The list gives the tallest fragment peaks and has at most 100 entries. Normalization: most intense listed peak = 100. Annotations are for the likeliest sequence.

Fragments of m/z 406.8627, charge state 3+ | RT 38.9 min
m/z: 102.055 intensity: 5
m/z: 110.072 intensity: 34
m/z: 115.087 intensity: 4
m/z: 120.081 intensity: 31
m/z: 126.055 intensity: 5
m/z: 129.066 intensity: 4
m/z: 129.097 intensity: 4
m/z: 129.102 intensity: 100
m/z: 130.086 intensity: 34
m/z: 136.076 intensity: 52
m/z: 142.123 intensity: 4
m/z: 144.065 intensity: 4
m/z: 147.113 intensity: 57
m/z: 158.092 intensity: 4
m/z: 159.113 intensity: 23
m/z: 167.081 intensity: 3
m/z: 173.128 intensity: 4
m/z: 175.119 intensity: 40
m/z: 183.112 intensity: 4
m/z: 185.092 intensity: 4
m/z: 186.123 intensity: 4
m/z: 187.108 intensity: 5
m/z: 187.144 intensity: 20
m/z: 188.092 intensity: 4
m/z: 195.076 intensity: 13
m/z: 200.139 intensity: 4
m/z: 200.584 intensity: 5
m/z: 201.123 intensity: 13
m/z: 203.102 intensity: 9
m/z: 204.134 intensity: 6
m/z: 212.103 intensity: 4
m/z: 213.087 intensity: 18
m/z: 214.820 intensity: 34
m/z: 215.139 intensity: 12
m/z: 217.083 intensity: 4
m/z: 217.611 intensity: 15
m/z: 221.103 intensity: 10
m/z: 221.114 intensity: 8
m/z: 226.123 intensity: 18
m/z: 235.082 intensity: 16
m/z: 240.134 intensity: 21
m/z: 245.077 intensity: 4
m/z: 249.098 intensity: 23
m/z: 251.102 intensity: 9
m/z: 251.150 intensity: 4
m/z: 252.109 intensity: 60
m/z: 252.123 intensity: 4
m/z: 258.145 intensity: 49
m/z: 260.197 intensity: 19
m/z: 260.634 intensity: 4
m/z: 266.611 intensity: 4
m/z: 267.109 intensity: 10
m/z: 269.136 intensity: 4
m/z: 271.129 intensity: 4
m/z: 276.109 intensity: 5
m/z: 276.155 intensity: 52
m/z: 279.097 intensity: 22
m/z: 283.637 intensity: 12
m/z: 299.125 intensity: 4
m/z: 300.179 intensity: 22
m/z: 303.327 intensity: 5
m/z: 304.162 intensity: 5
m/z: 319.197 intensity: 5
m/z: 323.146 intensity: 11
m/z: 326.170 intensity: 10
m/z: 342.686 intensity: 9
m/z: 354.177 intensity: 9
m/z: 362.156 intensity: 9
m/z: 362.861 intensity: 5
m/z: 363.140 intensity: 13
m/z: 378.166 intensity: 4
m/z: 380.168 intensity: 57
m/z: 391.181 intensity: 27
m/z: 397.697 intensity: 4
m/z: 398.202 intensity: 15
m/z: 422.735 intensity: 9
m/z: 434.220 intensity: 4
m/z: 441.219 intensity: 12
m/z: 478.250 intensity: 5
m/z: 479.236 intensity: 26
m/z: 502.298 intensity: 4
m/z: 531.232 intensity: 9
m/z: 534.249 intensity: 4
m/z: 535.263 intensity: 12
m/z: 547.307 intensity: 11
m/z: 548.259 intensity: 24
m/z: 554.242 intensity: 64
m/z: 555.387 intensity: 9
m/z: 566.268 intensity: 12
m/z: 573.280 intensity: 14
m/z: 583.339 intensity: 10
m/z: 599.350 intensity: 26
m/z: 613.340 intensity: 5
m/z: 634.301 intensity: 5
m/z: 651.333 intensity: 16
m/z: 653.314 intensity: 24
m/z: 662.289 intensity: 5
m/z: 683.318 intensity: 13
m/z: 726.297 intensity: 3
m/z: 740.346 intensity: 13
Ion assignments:
| m/z | ion |
|---|---|
| 147.11 | y1 +K |
| 276.16 | y2 +E |
| 391.18 | y3 +D |
| 554.24 | y4 +Y |
| 653.31 | y5 +V |
| 740.35 | y6 +S |
| 252.11 | b2 +NH |
| 380.17 | b3 +Q |
| 479.24 | b4 +V |
| 566.27 | b5 +S |
| 283.64 | b5^2 |
| 129.10 | y1-18 |
| 130.09 | y1-17 |
| 258.15 | y2-18 |
| 235.08 | b2-17 |
| 362.16 | b3-18 |
| 363.14 | b3-17 |
| 548.26 | b5-18 |
| 159.11 | VS-28 internal |
| 187.11 | VS internal |
| 217.08 | DE-28 internal |
| 245.08 | DE internal |
| 251.10 | YD-28 internal |
| 279.10 | YD internal |
| 378.17 | VYD internal |
| 102.06 | E immonium |
| 110.07 | H immonium |
| 136.08 | Y immonium |
Possible identities:
1. NHQVSVYDEK - confident, 99%
PTMs: none
Mass error: -1.1 ppm
Matched intensity: 54%
Bonds covered: 8 of 9
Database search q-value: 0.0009
Measured neutral mass: 1217.566 Da

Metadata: Metaproteogenomic study of filamentous chemosynthetic microbial biofilms at a shallow-water CO2/H2S gas vent, comparing a young biofilm (grown 4 days on glass slides) with an established filament community on rocks. One sample of each stage was analysed by label-free metaproteomics, with metagenomes used for protein identification. Digestion was done with trypsin.